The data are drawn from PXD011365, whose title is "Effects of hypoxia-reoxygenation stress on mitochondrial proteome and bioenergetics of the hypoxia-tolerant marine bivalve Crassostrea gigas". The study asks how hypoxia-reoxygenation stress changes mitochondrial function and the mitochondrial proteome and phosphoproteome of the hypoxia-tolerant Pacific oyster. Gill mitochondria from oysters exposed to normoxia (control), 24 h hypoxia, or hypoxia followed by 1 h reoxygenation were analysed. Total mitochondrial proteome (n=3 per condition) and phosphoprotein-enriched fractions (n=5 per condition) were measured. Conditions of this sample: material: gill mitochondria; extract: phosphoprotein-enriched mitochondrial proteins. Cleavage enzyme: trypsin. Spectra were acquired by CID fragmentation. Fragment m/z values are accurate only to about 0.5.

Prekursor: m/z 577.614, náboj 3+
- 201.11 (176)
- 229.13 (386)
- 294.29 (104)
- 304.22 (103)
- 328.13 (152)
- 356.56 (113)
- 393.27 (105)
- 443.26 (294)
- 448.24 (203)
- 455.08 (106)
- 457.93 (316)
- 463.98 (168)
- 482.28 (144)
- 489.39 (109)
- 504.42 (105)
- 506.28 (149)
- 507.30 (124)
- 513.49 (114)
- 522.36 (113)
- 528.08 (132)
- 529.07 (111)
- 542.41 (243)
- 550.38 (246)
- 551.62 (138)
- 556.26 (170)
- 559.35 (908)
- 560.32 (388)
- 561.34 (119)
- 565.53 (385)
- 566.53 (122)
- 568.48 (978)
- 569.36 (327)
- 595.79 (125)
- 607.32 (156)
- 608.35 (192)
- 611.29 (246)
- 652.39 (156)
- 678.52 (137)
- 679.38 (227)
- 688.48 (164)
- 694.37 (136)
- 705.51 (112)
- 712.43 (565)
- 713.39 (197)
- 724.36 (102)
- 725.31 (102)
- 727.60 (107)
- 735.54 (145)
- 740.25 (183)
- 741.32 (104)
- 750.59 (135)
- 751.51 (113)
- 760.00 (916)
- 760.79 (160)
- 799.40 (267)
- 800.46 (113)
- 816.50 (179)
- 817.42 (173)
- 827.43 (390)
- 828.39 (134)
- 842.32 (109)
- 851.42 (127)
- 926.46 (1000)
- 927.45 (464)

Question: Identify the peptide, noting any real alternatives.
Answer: VLKEAFEC[Propionamide]EEFSTK
ID confidence: high, 90%

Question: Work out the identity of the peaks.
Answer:
457.93 → y7^2+
482.28 → y4
522.36 → y8^2+
595.79 → y9^2+
611.29 → y5
688.48 → b6
740.25 → y6
741.32 → y6 iso1
760.00 → y12^2+
816.50 → y13^2+

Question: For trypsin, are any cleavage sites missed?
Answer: Cleavage did not occur after K3; the total is 1.

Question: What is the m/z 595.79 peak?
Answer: Ion: y9^2+. m/z: 595.79. Corresponds to the last 9 residues (FECEEFSTK), charge 2+.

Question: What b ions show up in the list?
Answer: b6.

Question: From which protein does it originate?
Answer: EF-hand domain-containing protein (A0A8W8MDN1), residues 249 to 262.